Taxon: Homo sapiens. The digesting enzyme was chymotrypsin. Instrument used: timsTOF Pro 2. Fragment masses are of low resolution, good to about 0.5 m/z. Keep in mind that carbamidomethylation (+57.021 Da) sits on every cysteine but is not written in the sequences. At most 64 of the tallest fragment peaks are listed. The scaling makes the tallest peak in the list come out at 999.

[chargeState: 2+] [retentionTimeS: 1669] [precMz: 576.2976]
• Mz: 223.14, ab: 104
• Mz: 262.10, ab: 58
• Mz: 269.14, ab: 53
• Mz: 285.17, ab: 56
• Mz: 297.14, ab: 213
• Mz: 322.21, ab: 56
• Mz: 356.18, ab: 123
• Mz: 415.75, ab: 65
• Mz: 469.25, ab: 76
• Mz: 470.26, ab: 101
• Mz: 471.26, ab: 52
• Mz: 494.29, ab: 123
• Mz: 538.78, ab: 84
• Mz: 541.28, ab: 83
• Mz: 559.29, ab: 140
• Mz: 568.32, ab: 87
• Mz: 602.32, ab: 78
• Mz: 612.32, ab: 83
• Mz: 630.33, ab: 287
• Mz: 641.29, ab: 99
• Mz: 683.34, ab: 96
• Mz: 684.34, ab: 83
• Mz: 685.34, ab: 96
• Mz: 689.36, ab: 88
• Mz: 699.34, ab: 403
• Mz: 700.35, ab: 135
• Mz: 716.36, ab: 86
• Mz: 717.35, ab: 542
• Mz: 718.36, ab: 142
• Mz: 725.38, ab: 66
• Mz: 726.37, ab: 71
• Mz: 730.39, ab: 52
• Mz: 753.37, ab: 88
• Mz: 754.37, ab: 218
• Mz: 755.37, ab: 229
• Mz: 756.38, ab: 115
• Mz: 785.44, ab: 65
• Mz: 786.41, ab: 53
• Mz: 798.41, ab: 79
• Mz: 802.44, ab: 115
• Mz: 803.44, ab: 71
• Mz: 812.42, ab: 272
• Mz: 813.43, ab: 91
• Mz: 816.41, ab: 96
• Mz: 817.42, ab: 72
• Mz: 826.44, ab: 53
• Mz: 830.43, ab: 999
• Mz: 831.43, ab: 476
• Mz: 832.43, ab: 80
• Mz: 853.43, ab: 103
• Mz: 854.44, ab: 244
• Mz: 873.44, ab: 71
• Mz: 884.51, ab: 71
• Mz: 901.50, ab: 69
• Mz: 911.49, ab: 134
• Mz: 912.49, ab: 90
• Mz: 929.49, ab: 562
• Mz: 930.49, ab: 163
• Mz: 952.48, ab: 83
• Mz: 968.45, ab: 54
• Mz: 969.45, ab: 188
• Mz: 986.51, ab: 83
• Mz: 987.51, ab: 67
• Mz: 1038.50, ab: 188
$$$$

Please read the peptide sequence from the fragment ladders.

The precursor at m/z 576.2976, charge 2+, has a neutral mass of 1150.581 Da.

y ions, from the C-terminus, starting at water plus a proton (19.018):
y2 223.14: +204.12 = a gap, perhaps F + G, or G + M(+15.99)
y3 322.21: +99.07 = V
y ion 1038.50: +716.29 = residues left unassigned
Gap between the last y ion and the whole peptide (MH+): 113.09 = L/I

b ladder (N-terminus first), start = proton (1.007):
b ion 559.29: +558.28 = residues left unassigned
b ion 630.33: +71.04 = A
b ion 717.35: +87.02 = S
b ion 830.43: +113.08 = L/I
b ion 929.49: +99.06 = V
b ion 986.51: +57.02 = G
The whole peptide (MH+ - H2O) lies 147.07 above the last b ion, matching F

b 559.29 plus y 1038.50 differs from the neutral mass plus two protons by 445.19 = residues left unassigned

The steps fix L{445.19}ASLVGF, where a mass stands for residues that they leave open. Read L as L or I.

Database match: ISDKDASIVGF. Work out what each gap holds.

The gap of 445.19 is SDKD, calculated 445.181.
Its calculated mass is 1150.587 Da, and the precursor gives 1150.581.

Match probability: 0.99
Marked peaks: 223.14 (y2); 322.21 (y3); 415.75 (b8(2+)); 541.28 (b5-H2O); 559.29 (b5); 602.32 (a6); 612.32 (b6-H2O); 630.33 (b6); 689.36 (a7); 699.34 (b7-H2O); 717.35 (b7); 718.36 (b7 M+1); 802.44 (a8); 812.42 (b8-H2O); 830.43 (b8); 831.43 (b8 M+1); 901.50 (a9); 911.49 (b9-H2O); 929.49 (b9); 930.49 (b9 M+1); 968.45 (b10-H2O); 969.45 (b10-NH3); 986.51 (b10); 1038.50 (y10)